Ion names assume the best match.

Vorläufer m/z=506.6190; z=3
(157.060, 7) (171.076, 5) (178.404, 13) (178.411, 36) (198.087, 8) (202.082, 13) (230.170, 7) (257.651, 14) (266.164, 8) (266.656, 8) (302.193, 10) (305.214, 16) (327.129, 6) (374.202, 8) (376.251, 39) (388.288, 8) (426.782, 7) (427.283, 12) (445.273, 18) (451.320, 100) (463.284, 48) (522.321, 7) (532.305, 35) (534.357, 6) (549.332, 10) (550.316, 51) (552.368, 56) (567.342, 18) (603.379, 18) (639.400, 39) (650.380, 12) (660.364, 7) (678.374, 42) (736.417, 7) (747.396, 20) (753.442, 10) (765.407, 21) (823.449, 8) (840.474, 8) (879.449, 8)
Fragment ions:
451.320 y1+ +K(tmtpro)
552.368 y2+ +T
639.400 y3+ +S
753.442 y4+ +N
840.474 y5+ +S
376.251 b1+ +(tmtpro)-A
463.284 b2+ +S
550.316 b3+ +S
678.374 b4+ +Q
765.407 b5+ +S
879.449 b6+ +N
534.357 y2-H2O+
736.417 y4-NH3+
823.449 y5-NH3+
445.273 b2-H2O+
532.305 b3-H2O+
660.364 b4-H2O+
747.396 b5-H2O+
522.321 a3+
650.380 a4+
202.082 internal-SN
305.214 whole tag
Putative peptide: (tmtpro)-ASSQSNSTK(tmtpro)
Posterior probability: 0.99
Modified residues: a TMTpro tag on the N-terminus and a TMTpro tag on K9
Elemental formula: C50[13C]14H110N14[15N]4O23
Calculated mass: 1516.8342 Da
Error: +0.6 ppm
Share of listed intensity explained: 74%
Cleavages seen: 8 of 8

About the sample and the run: Species sampled: Homo sapiens. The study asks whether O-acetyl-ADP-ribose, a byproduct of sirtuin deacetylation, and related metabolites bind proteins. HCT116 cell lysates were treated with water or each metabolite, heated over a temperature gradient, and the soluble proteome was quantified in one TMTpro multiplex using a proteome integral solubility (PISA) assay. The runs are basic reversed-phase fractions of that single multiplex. Conditions of this sample: strain: HCT116; material: cell lysate; extract: soluble fraction after 48-58 °C heat gradient; multiplexed treatments: water control, O-acetyl-ADP-ribose, ADP-ribose, nicotinamide, NAD, AMP (1 mM each). Proteins were proteolysed with trypsin. How were the spectra acquired? On Orbitrap Fusion Lumos, using HCD.